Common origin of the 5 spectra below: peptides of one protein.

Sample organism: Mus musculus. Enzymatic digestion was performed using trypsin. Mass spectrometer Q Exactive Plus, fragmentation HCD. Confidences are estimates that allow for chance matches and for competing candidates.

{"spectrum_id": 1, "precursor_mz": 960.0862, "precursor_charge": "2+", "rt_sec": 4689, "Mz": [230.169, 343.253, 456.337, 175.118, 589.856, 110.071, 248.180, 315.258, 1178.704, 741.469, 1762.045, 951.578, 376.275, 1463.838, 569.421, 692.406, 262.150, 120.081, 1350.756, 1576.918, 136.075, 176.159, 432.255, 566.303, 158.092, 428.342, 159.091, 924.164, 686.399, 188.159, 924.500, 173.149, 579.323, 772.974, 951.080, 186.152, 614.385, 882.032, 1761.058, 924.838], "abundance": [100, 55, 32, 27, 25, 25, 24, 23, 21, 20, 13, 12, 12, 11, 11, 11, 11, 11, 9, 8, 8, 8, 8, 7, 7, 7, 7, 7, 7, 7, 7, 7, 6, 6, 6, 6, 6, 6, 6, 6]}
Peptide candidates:
1. (tmt)-LIIGDK(tmt)EIFGISR [high]
Marked peaks:
| m/z | ion |
|---|---|
| 175.118 | y1 |
| 262.150 | y2 |
| 432.255 | y4 |
| 579.323 | y5 |
| 692.406 | y6 |
| 1178.704 | y8 |
| 589.856 | y8^2+ |
| 1350.756 | y10 |
| 1463.838 | y11 |
| 1576.918 | y12 |
| 343.253 | b1 |
| 456.337 | b2 |
| 569.421 | b3 |
| 741.469 | b5 |
| 614.385 | b7^2+ |
| 772.974 | b10^2+ |
| 158.092 | y1-NH3 |
| 315.258 | a1 |
| 428.342 | a2 |
| 951.080 | precursor-H2O^2+ |
| 951.578 | precursor-NH3^2+ |
| 120.081 | imm F |
| 230.169 | cleaved tag |

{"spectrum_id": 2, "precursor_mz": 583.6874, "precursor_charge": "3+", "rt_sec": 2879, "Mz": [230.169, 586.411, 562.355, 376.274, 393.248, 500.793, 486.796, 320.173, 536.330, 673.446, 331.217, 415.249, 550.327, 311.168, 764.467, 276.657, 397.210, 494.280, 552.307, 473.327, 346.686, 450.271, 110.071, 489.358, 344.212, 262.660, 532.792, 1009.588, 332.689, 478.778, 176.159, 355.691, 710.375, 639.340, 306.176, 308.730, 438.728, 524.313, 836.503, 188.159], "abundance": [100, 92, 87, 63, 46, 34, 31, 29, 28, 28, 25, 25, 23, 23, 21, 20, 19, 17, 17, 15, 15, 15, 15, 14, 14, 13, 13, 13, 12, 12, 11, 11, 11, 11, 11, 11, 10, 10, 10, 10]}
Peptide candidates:
1. (tmt)-M(ox)K(tmt)DNTVPLK(tmt) [high]
Marked peaks:
| m/z | ion |
|---|---|
| 376.274 | y1 |
| 489.358 | y2 |
| 586.411 | y3 |
| 532.792 | b5^2+ |
| 562.355 | precursor-CH4SO^3+ |
| 230.169 | cleaved tag |

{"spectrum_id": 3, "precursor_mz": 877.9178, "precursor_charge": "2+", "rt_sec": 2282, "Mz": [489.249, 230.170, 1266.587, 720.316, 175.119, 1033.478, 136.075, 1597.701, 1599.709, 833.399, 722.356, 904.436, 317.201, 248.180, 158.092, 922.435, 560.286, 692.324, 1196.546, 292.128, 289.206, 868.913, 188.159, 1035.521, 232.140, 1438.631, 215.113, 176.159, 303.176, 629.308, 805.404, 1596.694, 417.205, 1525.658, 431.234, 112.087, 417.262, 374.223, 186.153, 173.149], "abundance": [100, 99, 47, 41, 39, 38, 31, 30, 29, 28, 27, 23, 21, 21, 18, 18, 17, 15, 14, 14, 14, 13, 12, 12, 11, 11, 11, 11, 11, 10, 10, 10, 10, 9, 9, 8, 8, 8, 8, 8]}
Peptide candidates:
1. (tmt)-SGDAC(cam)IAEYQQAGR [high]
Marked peaks:
| m/z | ion |
|---|---|
| 175.119 | y1 |
| 232.140 | y2 |
| 303.176 | y3 |
| 431.234 | y4 |
| 722.356 | y6 |
| 922.435 | y8 |
| 1035.521 | y9 |
| 1266.587 | y11 |
| 1438.631 | y13 |
| 317.201 | b1 |
| 374.223 | b2 |
| 489.249 | b3 |
| 560.286 | b4 |
| 720.316 | b5 |
| 833.399 | b6 |
| 904.436 | b7 |
| 1033.478 | b8 |
| 1196.546 | b9 |
| 158.092 | y1-NH3 |
| 215.113 | y2-NH3 |
| 289.206 | a1 |
| 692.324 | a5 |
| 805.404 | a6 |
| 868.913 | precursor-H2O^2+ |
| 292.128 | int(YQ) |
| 112.087 | imm R-NH3 |
| 136.075 | imm Y |
| 230.170 | cleaved tag |

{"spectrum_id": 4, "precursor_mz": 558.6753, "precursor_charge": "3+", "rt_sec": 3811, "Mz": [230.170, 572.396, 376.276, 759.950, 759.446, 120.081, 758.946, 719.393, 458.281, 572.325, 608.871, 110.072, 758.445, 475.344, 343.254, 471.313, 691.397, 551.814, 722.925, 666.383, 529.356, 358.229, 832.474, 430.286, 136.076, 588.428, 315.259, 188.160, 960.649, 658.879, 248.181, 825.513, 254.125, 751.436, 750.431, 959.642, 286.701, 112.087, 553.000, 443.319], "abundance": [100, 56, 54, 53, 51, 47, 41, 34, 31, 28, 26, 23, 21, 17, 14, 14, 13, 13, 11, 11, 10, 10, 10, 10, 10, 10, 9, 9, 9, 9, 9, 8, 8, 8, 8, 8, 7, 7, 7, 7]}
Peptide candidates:
1. (tmt)-LDNFINRPVK(tmt) [high]
Marked peaks:
| m/z | ion |
|---|---|
| 376.276 | y1 |
| 475.344 | y2 |
| 572.396 | y3 |
| 286.701 | y3^2+ |
| 608.871 | y8^2+ |
| 666.383 | y9^2+ |
| 343.254 | b1 |
| 458.281 | b2 |
| 572.325 | b3 |
| 719.393 | b4 |
| 832.474 | b5 |
| 551.814 | b7^2+ |
| 825.513 | y5-NH3 |
| 315.259 | a1 |
| 430.286 | a2 |
| 691.397 | a4 |
| 553.000 | precursor-NH3^3+ |
| 112.087 | imm R-NH3 |
| 120.081 | imm F |
| 230.170 | cleaved tag |

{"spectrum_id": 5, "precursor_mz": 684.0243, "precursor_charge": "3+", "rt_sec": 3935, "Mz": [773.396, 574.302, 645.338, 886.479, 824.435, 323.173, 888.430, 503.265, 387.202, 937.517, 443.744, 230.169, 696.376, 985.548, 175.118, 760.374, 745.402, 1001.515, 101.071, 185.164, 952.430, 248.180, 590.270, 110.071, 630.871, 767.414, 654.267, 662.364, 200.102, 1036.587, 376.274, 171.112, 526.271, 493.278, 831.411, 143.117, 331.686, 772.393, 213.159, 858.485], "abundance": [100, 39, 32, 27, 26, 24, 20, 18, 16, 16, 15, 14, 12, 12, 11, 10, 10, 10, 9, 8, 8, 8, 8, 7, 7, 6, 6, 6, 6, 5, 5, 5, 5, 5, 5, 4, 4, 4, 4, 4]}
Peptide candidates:
1. (tmt)-TGDAAQIVIGAGINM(ox)AM(ox)R [high]
Marked peaks:
| m/z | ion |
|---|---|
| 175.118 | y1 |
| 654.267 | y5 |
| 952.430 | y9 |
| 503.265 | b3 |
| 574.302 | b4 |
| 645.338 | b5 |
| 773.396 | b6 |
| 886.479 | b7 |
| 985.548 | b8 |
| 590.270 | y5-CH4SO |
| 760.374 | y7-CH4SO |
| 831.411 | y8-CH4SO |
| 888.430 | y9-CH4SO |
| 1001.515 | y10-CH4SO |
| 745.402 | a6 |
| 858.485 | a7 |
| 143.117 | int(IG-CO) |
| 171.112 | int(IG) |
| 185.164 | int(IV-CO) |
| 200.102 | int(AQ) |
| 213.159 | int(IV) |
| 101.071 | imm Q |
| 230.169 | cleaved tag |

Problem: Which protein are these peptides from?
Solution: Bifunctional ligase/repressor BirA (birA, P06709, Escherichia coli).

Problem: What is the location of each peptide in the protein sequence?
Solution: MKDNTVPLK (1-9), SGDACIAEYQQAGR (103-116), TGDAAQIVIGAGINMAMR (195-212), LDNFINRPVK (268-277), LIIGDKEIFGISR (278-290).

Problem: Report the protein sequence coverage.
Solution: Of 321 residues, they cover 64 (20%).